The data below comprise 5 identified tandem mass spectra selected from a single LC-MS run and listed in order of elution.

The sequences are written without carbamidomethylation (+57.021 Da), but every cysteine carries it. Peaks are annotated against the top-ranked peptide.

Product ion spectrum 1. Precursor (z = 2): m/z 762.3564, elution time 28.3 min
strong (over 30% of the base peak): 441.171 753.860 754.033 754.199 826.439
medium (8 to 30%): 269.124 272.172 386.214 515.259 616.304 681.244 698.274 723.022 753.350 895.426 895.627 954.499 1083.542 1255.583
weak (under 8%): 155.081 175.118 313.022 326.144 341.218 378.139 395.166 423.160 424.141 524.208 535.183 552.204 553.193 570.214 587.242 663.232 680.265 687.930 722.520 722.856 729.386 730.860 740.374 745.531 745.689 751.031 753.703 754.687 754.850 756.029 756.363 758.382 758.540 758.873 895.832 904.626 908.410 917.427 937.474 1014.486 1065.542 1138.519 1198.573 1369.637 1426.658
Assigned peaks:
175.118	y1+
272.172	y2+
386.214	y3+
515.259	y4+
616.304	y5+
729.386	y6+
826.439	y7+
954.499	y8+
1083.542	y9+
1198.573	y10+
1255.583	y11+
1369.637	y12+
1426.658	y13+
155.081	b2+
269.124	b3+
326.144	b4+
441.171	b5+
570.214	b6+
698.274	b7+
908.410	b9+
1138.519	b11+
937.474	y8-NH3+
1065.542	y9-H2O+
423.160	b5-H2O+
424.141	b5-NH3+
552.204	b6-H2O+
553.193	b6-NH3+
680.265	b7-H2O+
681.244	b7-NH3+
753.350	p-H2O++
Top hit: PGNGDEQPLTENPR (99%)

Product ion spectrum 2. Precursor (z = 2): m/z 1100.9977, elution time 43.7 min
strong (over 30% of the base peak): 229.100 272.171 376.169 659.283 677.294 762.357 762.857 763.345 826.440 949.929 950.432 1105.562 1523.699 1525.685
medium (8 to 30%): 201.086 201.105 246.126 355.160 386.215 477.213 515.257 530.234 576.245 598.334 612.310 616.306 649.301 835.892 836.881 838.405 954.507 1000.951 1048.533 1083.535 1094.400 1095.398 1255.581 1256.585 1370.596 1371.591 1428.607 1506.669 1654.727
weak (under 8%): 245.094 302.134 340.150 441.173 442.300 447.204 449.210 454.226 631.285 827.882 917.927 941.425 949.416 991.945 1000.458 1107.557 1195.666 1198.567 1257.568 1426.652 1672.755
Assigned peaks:
272.171	y2+
386.215	y3+
515.257	y4+
616.306	y5+
826.440	y7+
954.507	y8+
1083.535	y9+
1198.567	y10+
1255.581	y11+
1426.652	y13+
1523.699	y14+
762.357	y14++
835.892	y15++
949.929	y17++
1000.458	y18++
201.086	b2+
302.134	b3+
530.234	b5+
677.294	b6+
1506.669	y14-NH3+
941.425	y17-NH3++
991.945	y18-NH3++
659.283	b6-H2O+
649.301	a6+
201.105	int. PM-CO
229.100	int. PM
355.160	int. EQP
376.169	int. PMF
441.173	int. PGNGD
477.213	int. TPMF
762.857	y14++ isotope
950.432	y17++ isotope
1000.951	y18++ isotope
1256.585	y11+ isotope
Top hit: AETPMFPGNGDEQPLTENPR isolated at M+1 (90%)

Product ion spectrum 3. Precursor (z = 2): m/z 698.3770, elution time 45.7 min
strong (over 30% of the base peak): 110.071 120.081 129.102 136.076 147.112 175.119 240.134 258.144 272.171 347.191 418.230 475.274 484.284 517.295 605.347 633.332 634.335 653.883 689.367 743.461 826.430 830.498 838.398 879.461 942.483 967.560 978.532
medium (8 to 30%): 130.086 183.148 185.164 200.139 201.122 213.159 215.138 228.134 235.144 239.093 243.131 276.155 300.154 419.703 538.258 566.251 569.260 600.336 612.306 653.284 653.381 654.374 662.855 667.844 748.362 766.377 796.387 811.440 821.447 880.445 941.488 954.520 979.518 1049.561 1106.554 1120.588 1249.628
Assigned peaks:
147.112	y1+
276.155	y2+
347.191	y3+
418.230	y4+
517.295	y5+
743.461	y7+
830.498	y8+
967.560	y9+
484.284	y9++
605.347	y11++
662.855	y12++
300.154	b3+
566.251	b5+
653.284	b6+
766.377	b7+
879.461	b8+
978.532	b9+
1049.561	b10+
1120.588	b11+
1249.628	b12+
129.102	y1-H2O+
130.086	y1-NH3+
258.144	y2-H2O+
475.274	y9-H2O++
748.362	b7-H2O+
538.258	a5+
689.367	p-H2O++
185.164	int. LV-CO
201.122	int. SL
213.159	int. LV
215.138	int. LE-CO
243.131	int. LE
110.071	imm. H
Top hit: ADLEHSLLVAAEK (99%)

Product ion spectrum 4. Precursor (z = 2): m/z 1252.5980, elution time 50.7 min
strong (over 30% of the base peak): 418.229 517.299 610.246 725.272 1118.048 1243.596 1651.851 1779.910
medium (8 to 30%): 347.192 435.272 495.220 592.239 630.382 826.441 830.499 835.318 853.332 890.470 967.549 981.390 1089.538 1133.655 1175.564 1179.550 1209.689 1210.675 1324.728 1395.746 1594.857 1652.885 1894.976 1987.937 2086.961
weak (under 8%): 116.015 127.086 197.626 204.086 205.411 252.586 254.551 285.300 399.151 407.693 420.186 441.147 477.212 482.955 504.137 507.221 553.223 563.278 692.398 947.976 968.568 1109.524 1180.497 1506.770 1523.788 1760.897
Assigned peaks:
347.192	y3+
418.229	y4+
517.299	y5+
630.382	y6+
830.499	y8+
967.549	y9+
1209.689	y11+
1324.728	y12+
1395.746	y13+
1523.788	y14+
1594.857	y15+
1651.851	y16+
826.441	y16++
1779.910	y18+
890.470	y18++
1894.976	y19+
947.976	y19++
1089.538	y22++
1118.048	y23++
1175.564	y24++
495.220	b6+
610.246	b7+
725.272	b8+
853.332	b10+
981.390	b12+
1180.497	b14+
2086.961	b22+
1179.550	b25++
1506.770	y14-NH3+
1109.524	y23-NH3++
477.212	b6-H2O+
592.239	b7-H2O+
835.318	b10-H2O+
127.086	a2+
1243.596	p-H2O++
399.151	int. PADD
553.223	int. PDGPAD
Top hit: GPDGPADDGAGAQADLEHSLLVAAEK (99%)

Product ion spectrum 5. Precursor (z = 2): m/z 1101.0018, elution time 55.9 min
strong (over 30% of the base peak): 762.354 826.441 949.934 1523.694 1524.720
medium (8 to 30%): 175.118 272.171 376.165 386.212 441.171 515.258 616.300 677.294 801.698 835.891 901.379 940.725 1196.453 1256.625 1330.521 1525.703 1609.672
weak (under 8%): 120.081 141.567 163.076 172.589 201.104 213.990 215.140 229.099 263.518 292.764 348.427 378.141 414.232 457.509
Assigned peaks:
175.118	y1+
272.171	y2+
386.212	y3+
515.258	y4+
616.300	y5+
826.441	y7+
1523.694	y14+
762.354	y14++
835.891	y15++
949.934	y17++
677.294	b6+
201.104	int. PM-CO
215.140	int. LT
229.099	int. PM
376.165	int. PMF
441.171	int. PGNGD
120.081	imm. F
Top hit: AETPMFPGNGDEQPLTENPR isolated at M+1 (90%)

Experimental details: Taxonomy: Homo sapiens. Note that fragmentation was by HCD.